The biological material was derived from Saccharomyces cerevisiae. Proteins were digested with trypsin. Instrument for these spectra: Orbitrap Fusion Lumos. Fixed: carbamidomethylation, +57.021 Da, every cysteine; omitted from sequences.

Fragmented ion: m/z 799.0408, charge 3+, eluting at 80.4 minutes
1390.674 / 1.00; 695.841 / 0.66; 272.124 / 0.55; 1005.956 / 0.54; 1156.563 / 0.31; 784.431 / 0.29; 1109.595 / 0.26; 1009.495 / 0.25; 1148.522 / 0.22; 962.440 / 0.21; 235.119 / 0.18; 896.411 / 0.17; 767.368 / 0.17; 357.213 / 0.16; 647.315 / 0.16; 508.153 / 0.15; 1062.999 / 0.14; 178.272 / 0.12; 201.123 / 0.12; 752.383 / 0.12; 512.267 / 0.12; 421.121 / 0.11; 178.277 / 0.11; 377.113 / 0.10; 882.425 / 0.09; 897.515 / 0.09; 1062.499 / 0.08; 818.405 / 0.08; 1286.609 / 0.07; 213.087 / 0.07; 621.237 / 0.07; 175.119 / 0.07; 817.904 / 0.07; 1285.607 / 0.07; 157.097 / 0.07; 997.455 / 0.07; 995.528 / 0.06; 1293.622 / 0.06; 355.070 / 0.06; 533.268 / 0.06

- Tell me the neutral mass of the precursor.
  2394.101 Da, found by subtracting 1.00728 from the m/z and multiplying the difference by 3.

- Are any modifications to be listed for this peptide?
  Modifications to report: none.

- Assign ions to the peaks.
  175.119 → y1
533.268 → y5
767.368 → y7
896.411 → y8
1009.495 → y9
1156.563 → y10
1293.622 → y11
647.315 → y11++
1390.674 → y12
695.841 → y12++
752.383 → y13++
817.904 → y14++
882.425 → y15++
962.440 → y16++
1005.956 → y17++
1062.499 → y18++
1148.522 → y20++
157.097 → b2
272.124 → b3
201.123 → int. LS
235.119 → int. PH
377.113 → int. SCE
421.121 → int. CEM
508.153 → int. SCEM
818.405 → y14++ iso1
1062.999 → y18++ iso1

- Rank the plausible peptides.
  VGDLSCEMIPHFLESFAEASR - secure, 99%